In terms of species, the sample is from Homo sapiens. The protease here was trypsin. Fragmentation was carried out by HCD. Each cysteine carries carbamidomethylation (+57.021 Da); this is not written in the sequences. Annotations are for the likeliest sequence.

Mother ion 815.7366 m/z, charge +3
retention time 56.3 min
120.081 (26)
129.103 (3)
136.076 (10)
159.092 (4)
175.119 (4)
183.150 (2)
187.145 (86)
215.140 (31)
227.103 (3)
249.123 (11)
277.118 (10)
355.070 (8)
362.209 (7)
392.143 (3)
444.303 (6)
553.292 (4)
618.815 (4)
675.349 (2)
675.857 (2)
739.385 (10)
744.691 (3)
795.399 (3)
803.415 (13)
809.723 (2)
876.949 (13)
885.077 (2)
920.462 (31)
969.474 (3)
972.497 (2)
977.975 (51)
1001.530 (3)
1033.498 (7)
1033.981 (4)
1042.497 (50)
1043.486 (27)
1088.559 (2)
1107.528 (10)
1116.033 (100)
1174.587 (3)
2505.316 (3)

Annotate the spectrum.
175.119 y1 +R, 444.303 y3 +LR, 553.292 y9^2, 618.815 y10^2 +M, 675.349 y11^2 +I, 739.385 y12^2 +Q, 803.415 y13^2 +Q, 876.949 y14^2 +F, 920.462 y15^2 +S, 977.975 y16^2 +D, 1042.497 y17^2 +E, 1116.033 y18^2 +F, 215.140 b2 +TL, 362.209 b3 +F, 1001.530 y8-17, 1088.559 y9-17, 969.474 y16-17^2, 1033.498 y17-18^2, 1033.981 y17-17^2, 1107.528 y18-17^2, 187.145 a2, 809.723 precursor-18^3, 249.123 FE-28 internal, 277.118 FE internal, 392.143 FED internal, 120.081 Imm-F

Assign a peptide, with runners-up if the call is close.
1. TLFEDSFQQIMSFSPQDLRR (prob. 99%)

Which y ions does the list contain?
y1, y3, y9, y10, y11, y12, y13, y14, y15, y16, y17 and y18.

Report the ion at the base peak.
That's y18^2 at m/z 1116.033, in other words the last 18 residues (FEDSFQQIMSFSPQDLRR), charge 2+.

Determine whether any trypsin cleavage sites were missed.
The count is 1, after R19.